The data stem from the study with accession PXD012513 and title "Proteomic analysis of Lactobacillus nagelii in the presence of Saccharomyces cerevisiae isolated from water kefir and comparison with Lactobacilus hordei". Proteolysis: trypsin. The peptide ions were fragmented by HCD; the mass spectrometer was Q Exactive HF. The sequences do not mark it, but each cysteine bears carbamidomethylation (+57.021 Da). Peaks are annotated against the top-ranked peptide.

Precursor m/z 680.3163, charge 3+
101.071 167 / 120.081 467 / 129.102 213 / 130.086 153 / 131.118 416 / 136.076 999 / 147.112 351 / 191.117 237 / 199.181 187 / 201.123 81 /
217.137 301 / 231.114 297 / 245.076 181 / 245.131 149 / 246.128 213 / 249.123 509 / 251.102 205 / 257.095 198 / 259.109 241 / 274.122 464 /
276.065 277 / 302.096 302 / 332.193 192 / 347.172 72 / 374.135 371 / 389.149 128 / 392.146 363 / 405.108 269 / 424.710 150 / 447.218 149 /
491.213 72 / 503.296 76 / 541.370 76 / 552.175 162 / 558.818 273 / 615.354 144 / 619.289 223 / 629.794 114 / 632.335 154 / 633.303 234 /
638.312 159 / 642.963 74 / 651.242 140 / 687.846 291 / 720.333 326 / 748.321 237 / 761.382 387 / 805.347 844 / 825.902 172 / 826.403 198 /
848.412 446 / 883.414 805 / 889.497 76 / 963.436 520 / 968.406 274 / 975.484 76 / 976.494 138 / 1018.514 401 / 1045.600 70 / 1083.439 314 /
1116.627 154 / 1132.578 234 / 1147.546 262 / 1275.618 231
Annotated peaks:
101.071 imm Q
120.081 imm F
129.102 y1-H2O
130.086 y1-NH3
147.112 y1
246.128 a2
274.122 b2
389.149 b3
405.108 CDE internal
424.710 y7^2
491.213 DEFV internal
503.296 y4
552.175 CDEF internal
629.794 y11-NH3^2
632.335 y5
638.312 y11^2
687.846 y12^2
761.382 y6
825.902 y14^2
826.403 y14^2+i
848.412 y7
883.414 y15^2
963.436 y16^2
1018.514 y9
1147.546 y10
1275.618 y11
ID: ICDEFVQEGLSEEEARK
Match confidence: 0.99
Close rivals: none
Modified residues: only the fixed ones
Elemental formula: C85H135N23O33S
Protein match: Malolactic enzyme (BSQ49_01295, A0A3S6QM08)
Location: 301-317
Neutral mass: 2037.927 Da
Stretches of unproven order: E4-F5, G9-L10, E14-R16
Likely interfering peptide: EFDYGDWDGQK/2 at m/z 680.28, with y3 332.193, b3 392.146, y4 447.218, y5 633.303, y6 748.321, y7 805.347, y8 968.406, y9 1083.439